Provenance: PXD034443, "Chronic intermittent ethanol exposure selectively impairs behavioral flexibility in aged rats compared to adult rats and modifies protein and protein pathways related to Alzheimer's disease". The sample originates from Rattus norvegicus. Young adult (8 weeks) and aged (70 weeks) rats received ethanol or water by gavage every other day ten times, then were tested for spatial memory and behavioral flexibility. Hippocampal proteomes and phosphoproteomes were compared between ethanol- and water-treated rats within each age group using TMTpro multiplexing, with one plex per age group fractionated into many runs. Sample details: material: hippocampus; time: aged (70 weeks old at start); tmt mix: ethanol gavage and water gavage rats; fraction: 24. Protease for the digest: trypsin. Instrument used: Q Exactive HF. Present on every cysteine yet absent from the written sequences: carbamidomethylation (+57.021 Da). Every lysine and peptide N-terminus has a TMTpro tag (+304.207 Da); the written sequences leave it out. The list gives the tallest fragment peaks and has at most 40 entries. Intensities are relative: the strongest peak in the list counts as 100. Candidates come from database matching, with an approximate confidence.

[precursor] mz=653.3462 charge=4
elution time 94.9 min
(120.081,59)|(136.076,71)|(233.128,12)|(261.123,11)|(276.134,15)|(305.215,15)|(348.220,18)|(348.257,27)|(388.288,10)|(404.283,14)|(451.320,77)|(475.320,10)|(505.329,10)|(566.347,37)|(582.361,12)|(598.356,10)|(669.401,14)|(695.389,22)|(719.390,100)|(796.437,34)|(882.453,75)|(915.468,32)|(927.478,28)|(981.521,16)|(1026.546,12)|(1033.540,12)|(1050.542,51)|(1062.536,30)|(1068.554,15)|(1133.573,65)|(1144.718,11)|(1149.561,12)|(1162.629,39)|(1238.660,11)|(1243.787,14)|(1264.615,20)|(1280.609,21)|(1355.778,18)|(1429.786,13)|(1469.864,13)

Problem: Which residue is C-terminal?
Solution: Lysine (K).

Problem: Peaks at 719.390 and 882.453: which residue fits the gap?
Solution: The match is tyrosine (Y): gap 163.063, residue mass 163.063.

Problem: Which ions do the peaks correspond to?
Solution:
  120.081 imm F
  136.076 imm Y
  276.134 int. FQ
  305.215 whole tag
  404.283 b(1)
  451.320 y(1)
  475.320 b(2)
  566.347 y(2)
  695.389 y(3)
  719.390 b(4)
  796.437 y(4)
  882.453 b(5)
  927.478 y(5)
  981.521 b(6)
  1026.546 y(6)
  1050.542 b(7)-H2O
  1068.554 b(7)
  1238.660 b(9)

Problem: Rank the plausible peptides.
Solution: VAEDYVSVAAFQVMTEDK
Chance of being right: 99%

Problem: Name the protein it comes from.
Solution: Ras-related protein Rab-24 (Rab24, A6KAU5), residues 168 to 185.

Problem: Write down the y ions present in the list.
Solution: y1, y2, y3, y4, y5 and y6.